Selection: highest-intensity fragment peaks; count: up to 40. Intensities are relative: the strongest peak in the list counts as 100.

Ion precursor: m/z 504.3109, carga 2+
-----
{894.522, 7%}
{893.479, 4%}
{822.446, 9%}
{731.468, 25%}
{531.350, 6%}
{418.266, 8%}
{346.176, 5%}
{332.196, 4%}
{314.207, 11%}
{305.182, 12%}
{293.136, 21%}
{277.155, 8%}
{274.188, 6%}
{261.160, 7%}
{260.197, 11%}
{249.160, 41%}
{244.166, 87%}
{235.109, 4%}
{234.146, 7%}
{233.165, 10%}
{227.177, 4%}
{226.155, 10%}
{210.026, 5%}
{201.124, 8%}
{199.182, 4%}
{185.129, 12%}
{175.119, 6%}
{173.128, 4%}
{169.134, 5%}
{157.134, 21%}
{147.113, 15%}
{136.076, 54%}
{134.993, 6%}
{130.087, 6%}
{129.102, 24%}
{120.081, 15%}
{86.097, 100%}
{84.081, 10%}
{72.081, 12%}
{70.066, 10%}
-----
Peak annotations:
mz,ion
147.113,y1 +K
234.146,y2 +S
305.182,y3 +A
418.266,y4 +L
531.350,y5 +L
731.468,y7 +SL
894.522,y8 +Y
277.155,b2 +LY
129.102,y1-H2O
130.087,y1-NH3
201.124,y4-NH3++
314.207,y6-NH3++
346.176,b3-H2O
249.160,a2
157.134,internal-LA-CO
185.129,internal-LA
199.182,internal-LL-CO
227.177,internal-LL
84.081,immonium K-NH3
86.097,immonium L/I
136.076,immonium Y
Matches:
1) LYSLLLASK (confidence 99%)
Theoretical neutral mass: 1006.6063 Da
Precursor error: +1.0 ppm
Source protein: Proteasome component ECM29 (ECM29, P38737)
Position in protein: 100-108
Stretches of unproven order: S3-L4

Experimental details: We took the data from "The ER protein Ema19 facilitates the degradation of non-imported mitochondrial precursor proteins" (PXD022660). The study's record names Chlamydomonas reinhardtii and Saccharomyces cerevisiae. Experimental condition: material: cell lysate; medium: full medium with 2% glucose; extract: GFP-Trap co-immunoprecipitation, on-bead tryptic digest. enzyme=trypsin. Instrument = Q Exactive HF. Fragment peaks have been charge-reduced to 1+ wherever their charge could be determined.